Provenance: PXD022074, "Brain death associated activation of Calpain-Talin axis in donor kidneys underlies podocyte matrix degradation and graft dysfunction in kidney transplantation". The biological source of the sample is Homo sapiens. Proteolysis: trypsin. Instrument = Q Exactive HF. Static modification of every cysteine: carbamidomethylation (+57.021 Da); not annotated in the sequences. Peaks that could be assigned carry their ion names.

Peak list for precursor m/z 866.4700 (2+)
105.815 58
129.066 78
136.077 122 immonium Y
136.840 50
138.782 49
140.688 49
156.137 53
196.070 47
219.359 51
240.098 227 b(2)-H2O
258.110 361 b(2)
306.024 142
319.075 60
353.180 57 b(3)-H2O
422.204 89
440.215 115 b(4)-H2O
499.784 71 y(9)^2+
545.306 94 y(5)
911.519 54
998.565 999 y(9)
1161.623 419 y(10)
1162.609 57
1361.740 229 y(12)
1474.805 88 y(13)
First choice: EQISLYPEVKGEIAR (strong)
Formula: C77H126N20O25 | Calculated mass: 1730.9203 Da | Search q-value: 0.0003 | Neutral mass: 1730.925 Da